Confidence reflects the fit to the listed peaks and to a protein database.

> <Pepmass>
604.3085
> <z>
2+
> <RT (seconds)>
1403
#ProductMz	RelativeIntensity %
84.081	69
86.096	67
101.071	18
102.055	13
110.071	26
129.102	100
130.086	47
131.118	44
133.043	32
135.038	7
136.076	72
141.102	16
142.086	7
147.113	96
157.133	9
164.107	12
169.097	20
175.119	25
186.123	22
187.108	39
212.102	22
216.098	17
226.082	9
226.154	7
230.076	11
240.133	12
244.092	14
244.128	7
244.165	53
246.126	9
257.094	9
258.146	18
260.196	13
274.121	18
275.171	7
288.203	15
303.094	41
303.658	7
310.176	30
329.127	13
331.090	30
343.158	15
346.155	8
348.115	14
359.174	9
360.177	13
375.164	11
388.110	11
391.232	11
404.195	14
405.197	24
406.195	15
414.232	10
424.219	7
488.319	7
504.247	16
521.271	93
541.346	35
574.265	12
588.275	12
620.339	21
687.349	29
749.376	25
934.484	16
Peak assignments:
- 147.11: y1 +K
- 310.18: y2 +Y
- 424.22: y3 +N
- 521.27: y4 +P
- 620.34: y5 +V
- 749.38: y6 +E
- 274.12: b2 +LC(cam)
- 588.28: b4 +K(cam)E
- 687.35: b5 +V
- 129.10: y1-H2O
- 130.09: y1-NH3
- 504.25: y4-NH3
- 246.13: a2
- 375.16: PNY internal
- 414.23: K(cam)EV internal
- 574.27: C(cam)K(cam)EV internal
- 84.08: imm. K-NH3
- 86.10: imm. L/I
- 102.06: imm. E
- 133.04: imm. C(cam)
- 136.08: imm. Y
Call: LC(cam)K(cam)EVPNYK (90%)
Chemical formula: C53H86N14O16S
Monoisotopic mass: 1206.6067 Da
Precursor error: -3.5 ppm
Protein: Small ribosomal subunit protein eS25 (RPS25, P62851)
Position in protein: 58-66
Taxon: Homo sapiens
Precursor neutral mass: 1206.602 Da
Order not shown by the fragments: L1-C2

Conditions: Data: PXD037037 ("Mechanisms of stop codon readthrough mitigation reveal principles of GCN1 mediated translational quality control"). The study covers Caenorhabditis elegans and Homo sapiens. Proteins were digested with trypsin. Recorded with HCD fragmentation (instrument: Q Exactive HF).